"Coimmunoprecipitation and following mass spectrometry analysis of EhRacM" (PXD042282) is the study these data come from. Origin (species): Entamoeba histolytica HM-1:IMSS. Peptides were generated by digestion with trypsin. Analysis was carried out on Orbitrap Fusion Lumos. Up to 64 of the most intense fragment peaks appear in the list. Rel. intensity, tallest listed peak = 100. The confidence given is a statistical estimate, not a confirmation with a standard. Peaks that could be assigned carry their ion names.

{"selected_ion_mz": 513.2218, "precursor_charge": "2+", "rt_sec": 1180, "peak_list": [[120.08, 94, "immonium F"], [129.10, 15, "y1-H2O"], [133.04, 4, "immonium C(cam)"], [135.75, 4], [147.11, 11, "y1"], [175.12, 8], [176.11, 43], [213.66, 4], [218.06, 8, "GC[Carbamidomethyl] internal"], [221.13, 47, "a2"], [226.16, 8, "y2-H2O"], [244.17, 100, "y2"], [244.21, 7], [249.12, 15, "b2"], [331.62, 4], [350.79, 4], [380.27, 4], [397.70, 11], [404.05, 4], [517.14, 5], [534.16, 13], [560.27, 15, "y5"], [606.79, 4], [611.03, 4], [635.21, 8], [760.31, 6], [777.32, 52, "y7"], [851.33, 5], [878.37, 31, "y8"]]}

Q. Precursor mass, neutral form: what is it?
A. 1024.429 Da, obtained as 2 × (m/z − 1.00728).

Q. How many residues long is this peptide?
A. Its length is 9 residues.

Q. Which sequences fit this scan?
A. FTGC[Carbamidomethyl]SNDPK
Conf.: 0.99